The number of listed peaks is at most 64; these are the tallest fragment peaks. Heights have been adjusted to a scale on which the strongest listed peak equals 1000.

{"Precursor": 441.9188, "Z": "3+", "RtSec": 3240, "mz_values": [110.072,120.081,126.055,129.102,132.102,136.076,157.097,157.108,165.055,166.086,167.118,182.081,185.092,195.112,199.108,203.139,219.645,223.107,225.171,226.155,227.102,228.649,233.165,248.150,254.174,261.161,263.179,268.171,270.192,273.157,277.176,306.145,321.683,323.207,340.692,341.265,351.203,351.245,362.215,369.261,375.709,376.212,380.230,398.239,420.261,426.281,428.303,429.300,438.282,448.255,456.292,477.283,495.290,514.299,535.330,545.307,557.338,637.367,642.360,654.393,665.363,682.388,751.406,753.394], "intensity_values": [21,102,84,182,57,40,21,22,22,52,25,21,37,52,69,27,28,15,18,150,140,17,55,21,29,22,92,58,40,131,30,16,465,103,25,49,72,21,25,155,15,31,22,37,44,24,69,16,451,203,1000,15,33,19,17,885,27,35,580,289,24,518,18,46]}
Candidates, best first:
* RLVSPEPPPKGF | high, 99%
Modifications: none
Chemical formula: C62H98N16O16
Cleavages seen: 10 of 11
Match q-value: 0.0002
Protein match: Band 4.1-like protein 1 (EPB41L1, Q9H4G0)
Protein positions: 375-386
Organism: Homo sapiens
Residues whose order the peaks leave open: R1-L2
Assigned peaks: 166.086 = y1; 223.107 = y2; 351.203 = y3; 448.255 = y4; 545.307 = y5; 273.157 = y5(2+); 642.360 = y6; 321.683 = y6(2+); 270.192 = b2; 369.261 = b3; 456.292 = b4; 228.649 = b4(2+); 277.176 = b5(2+); 682.388 = b6; 753.394 = y7-H2O; 438.282 = b4-H2O; 219.645 = b4-H2O(2+); 535.330 = b5-H2O; 268.171 = b5-H2O(2+); 665.363 = b6-NH3; 341.265 = a3; 654.393 = a6; 157.097 = SP-CO internal; 167.118 = PP-CO internal; 185.092 = SP internal; 195.112 = PP internal; 199.108 = PE-CO internal; 226.155 = PK internal; 227.102 = PE internal; 323.207 = PPK internal; 380.230 = PPKG internal; 420.261 = PPPK internal; 477.283 = PPPKG internal; 120.081 = immonium F

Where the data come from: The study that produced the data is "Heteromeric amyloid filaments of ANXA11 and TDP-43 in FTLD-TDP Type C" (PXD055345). The sample was obtained from Homo sapiens. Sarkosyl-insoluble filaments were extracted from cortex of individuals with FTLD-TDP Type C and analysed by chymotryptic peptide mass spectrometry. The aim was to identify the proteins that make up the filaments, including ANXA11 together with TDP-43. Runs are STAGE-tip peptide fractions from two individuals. Sample conditions: material: prefrontal cortex, sarkosyl-insoluble filament extract; clinical group: FTLD-TDP type C; extract: sarkosyl-insoluble, chymotrypsin digest; fraction: 4. For digestion, chymotrypsin was used. The instrument was Q Exactive Plus, and the fragmentation method was HCD.